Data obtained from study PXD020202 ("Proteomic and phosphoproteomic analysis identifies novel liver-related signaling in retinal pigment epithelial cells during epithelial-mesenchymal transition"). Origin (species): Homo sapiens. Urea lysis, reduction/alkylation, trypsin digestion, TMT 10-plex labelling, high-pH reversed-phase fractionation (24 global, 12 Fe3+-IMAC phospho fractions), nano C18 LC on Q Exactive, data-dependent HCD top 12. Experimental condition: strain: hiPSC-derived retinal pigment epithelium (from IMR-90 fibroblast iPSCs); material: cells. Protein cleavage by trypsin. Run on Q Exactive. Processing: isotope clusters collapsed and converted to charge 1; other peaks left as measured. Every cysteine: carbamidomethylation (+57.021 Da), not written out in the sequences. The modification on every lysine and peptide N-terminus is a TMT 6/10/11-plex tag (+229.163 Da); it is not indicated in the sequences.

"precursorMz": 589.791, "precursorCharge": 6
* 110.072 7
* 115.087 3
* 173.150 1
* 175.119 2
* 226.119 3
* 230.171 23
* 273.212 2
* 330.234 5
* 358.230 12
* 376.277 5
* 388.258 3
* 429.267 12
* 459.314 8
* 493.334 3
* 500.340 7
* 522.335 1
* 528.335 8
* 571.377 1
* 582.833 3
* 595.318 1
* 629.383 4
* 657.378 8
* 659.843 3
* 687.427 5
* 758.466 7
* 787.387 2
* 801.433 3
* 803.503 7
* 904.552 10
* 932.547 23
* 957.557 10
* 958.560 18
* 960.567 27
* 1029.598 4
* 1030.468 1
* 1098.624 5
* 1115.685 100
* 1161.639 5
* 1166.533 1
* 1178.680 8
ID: SKEEPCEEGSLPQSLHTHQDTQGTSHR
Reliability: 0.90
PTMs: only the fixed ones
Elemental formula: C140[13C]8H235N43[15N]2O53S
Explained intensity: 23%
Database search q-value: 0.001
Species: Homo sapiens
Measured neutral mass: 3532.702 Da
Residues the ladder does not order: S1-E3, E8-T17, H18-H26
Interpreted peaks: 110.072 -> imm(H), 175.119 -> y1, 230.171 -> intact tag, 595.318 -> b6(2+), 659.843 -> b7(2+), 787.387 -> b10-H2O(2+), 803.503 -> b3, 904.552 -> a4, 932.547 -> b4, 1029.598 -> b5, 1166.533 -> y10